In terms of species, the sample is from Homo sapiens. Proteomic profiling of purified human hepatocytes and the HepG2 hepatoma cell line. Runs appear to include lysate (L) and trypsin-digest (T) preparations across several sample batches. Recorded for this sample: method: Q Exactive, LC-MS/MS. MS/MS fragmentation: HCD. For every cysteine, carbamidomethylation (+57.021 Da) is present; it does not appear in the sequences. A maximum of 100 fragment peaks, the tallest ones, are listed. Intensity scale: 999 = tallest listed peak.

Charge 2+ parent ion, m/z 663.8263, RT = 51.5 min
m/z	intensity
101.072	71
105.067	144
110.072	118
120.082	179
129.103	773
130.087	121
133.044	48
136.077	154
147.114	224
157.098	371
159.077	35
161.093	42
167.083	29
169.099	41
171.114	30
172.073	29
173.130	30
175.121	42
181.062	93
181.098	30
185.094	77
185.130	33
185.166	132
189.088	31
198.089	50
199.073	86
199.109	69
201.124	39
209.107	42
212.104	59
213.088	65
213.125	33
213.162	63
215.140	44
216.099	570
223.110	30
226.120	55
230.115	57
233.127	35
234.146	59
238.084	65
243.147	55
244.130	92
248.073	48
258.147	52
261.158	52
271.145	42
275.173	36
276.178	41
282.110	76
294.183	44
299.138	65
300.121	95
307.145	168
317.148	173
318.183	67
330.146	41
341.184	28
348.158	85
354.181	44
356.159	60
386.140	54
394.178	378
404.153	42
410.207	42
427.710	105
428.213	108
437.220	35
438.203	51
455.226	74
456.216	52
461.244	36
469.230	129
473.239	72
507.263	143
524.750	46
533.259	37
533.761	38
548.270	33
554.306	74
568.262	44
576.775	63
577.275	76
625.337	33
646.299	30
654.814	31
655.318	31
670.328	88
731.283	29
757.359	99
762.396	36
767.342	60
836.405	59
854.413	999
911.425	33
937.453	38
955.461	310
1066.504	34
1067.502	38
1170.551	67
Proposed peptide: GVSQTPSYLSCK - 99%
PTMs: only the fixed ones | Theoretical neutral mass: 1325.6286 Da | Error: +7.2 ppm | Explained intensity: 71% | Protein match: Betaine--homocysteine S-methyltransferase 1 (BHMT, Q93088) | Organism: Homo sapiens
Marked peaks:
854.413: y7
129.103: a2
216.099: int SQ
394.178: y3
157.098: b2
955.461: y8
147.114: y1
317.148: int SQT
307.145: y2
136.077: Imm-Y
507.263: y4
469.230: y8-H2O^2+
130.087: y1-NH3
428.213: y7^2+ M+1
427.710: y7^2+
757.359: y6
244.130: b3
670.328: y5
348.158: int PSY
185.094: int PS
577.275: y10-H2O^2+ M+1
455.226: b5-H2O
473.239: b5
101.072: Imm-Q
199.109: int TP
1170.551: y10
299.138: int SQT-H2O
576.775: y10-H2O^2+
212.104: int QT-H2O
836.405: y7-H2O
230.115: int QT
226.120: b3-H2O
456.216: b5-NH3
198.089: int SQ-H2O
133.044: Imm-C(cam)
248.073: int SC
354.181: b4-H2O
330.146: int PSY-H2O
201.124: int LS
937.453: y8-H2O
533.761: y9-H2O^2+ M+1
1067.502: y9-NH3 M+1
533.259: y9-H2O^2+
461.244: int PSYL
1066.504: y9-NH3
655.318: precursor-NH3^2+
654.814: precursor-H2O^2+
173.130: int LS-CO
181.098: int TP-H2O
171.114: int TP-CO
167.083: int PS-H2O